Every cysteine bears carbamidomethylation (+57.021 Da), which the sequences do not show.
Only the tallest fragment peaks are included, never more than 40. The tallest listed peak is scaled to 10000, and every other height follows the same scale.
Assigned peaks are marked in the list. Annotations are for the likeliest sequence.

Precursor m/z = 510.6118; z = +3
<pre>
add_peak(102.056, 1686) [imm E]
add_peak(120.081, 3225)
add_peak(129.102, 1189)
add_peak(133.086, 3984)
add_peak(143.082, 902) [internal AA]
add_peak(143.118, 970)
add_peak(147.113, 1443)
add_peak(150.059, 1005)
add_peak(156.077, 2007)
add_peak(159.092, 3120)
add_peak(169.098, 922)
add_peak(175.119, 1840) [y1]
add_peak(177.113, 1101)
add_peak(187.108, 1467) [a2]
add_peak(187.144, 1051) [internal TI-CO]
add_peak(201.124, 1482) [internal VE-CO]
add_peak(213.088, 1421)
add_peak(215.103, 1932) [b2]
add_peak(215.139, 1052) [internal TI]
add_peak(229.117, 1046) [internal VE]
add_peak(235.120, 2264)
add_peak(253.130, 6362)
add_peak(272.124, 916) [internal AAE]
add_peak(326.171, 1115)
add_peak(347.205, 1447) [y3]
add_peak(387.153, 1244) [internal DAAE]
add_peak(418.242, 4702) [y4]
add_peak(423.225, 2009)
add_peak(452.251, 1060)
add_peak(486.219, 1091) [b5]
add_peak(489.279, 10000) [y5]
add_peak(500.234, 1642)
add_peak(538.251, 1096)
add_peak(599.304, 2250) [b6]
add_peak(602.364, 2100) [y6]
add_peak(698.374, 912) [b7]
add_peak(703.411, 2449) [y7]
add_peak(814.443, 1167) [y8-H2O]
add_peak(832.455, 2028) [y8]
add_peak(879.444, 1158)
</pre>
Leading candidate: VDAAELVETIAATAR, 99%
Modified residues: none; Chemical formula: C65H112N18O24; Theoretical neutral mass: 1528.8097 Da; Precursor mass error: +2.5 ppm; Protein match: Pyridoxal-dependent decarboxylase domain-containing protein 1 (PDXDC1, Q6P996); Location: 583-597; Taxon: Homo sapiens; Stretches of unproven order: V1-D2, A3-E5, T13-A14

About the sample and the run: The sample was taken from Homo sapiens. Conditions of this sample: material: colorectal tissue, microdissected cells (FFPE); clinical group: adenoma. The fragments were produced by HCD.